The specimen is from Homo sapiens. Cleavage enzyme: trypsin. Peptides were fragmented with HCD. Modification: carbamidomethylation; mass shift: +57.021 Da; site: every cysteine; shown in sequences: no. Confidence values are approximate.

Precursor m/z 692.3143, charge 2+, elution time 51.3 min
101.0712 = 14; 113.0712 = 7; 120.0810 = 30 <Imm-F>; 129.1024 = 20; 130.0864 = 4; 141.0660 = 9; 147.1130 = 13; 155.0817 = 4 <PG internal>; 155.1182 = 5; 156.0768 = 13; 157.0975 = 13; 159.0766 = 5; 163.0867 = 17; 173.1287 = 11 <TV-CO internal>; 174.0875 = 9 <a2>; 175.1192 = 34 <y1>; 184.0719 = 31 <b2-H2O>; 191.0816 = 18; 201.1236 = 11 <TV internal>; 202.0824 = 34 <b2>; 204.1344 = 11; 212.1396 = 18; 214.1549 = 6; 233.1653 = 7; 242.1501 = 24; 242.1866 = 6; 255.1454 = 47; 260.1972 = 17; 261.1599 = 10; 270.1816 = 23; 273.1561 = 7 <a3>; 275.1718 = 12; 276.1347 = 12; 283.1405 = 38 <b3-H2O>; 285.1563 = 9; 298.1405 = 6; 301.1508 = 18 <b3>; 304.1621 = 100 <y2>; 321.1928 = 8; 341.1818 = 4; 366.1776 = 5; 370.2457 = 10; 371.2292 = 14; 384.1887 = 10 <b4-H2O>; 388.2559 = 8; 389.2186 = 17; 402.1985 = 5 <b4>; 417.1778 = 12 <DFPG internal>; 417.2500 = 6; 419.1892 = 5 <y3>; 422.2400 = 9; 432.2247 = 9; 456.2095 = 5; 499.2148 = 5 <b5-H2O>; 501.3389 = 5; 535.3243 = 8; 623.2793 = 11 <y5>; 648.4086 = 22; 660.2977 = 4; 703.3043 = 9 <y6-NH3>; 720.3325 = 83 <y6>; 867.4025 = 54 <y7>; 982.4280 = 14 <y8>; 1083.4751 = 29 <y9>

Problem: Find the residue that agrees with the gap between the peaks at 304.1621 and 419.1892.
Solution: Delta = 115.0271; match: aspartate (D) (residue mass 115.0269).

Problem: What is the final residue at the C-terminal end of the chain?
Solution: Arginine, R.

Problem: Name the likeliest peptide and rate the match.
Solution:
* (+43.01)-GTVTDFPGFDER | high